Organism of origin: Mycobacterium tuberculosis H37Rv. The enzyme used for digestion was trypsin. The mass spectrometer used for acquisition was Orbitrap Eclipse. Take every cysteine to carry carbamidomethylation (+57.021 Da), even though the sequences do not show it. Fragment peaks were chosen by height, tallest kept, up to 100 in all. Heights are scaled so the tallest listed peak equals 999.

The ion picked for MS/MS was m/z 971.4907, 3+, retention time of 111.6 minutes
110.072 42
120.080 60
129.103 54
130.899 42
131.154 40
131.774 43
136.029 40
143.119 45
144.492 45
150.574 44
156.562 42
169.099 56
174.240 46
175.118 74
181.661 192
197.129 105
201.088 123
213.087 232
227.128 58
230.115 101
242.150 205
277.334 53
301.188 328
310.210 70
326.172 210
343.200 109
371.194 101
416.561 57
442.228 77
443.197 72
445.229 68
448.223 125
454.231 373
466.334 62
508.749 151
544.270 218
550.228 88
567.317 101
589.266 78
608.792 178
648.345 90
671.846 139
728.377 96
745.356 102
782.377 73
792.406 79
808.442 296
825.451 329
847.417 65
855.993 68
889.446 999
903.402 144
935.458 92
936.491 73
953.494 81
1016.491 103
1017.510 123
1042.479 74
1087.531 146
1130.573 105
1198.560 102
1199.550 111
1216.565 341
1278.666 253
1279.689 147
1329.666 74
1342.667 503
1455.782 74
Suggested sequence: WM(ox)GSGPLTGLAEIQLPDLQPGSSIM(ox)PGK [very high, 98%]
PTMs: oxidation on M2 and oxidation on M25
Bonds covered: 14 of 27
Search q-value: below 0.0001
Protein: Fumarate hydratase class II (fumC, P9WN93)
Residues: 297-324
Taxon: Mycobacterium tuberculosis
Measured neutral mass: 2911.450 Da
Stretches of unproven order: W1-G9, P16-D17, G21-S22, S23-I24, P26-K28
Matched peaks: y(1)-H2O = 129.10 | int AE = 201.09 | int PD = 213.09 | int IQ = 242.15 | y(3) = 301.19 | int LPD = 326.17 | int TGLA = 343.20 | int EIQ = 371.19 | int AEIQ = 442.23 | y(9)²⁺ = 445.23 | y(4) = 448.22 | int QLPD = 454.23 | y(5)-NH3 = 544.27 | int PGSSIM(ox) = 589.27 | y(6) = 648.35 | y(13)²⁺ = 671.85 | y(14)²⁺ = 728.38 | y(8) = 792.41 | y(9)-CH4SO = 825.45 | y(9) = 889.45 | b(9) = 903.40 | b(10) = 1016.49 | y(10) = 1017.51 | b(11) = 1087.53 | y(11) = 1130.57 | b(12)-H2O = 1198.56 | b(12) = 1216.57 | y(13)-CH4SO = 1278.67 | b(13) = 1329.67 | y(13) = 1342.67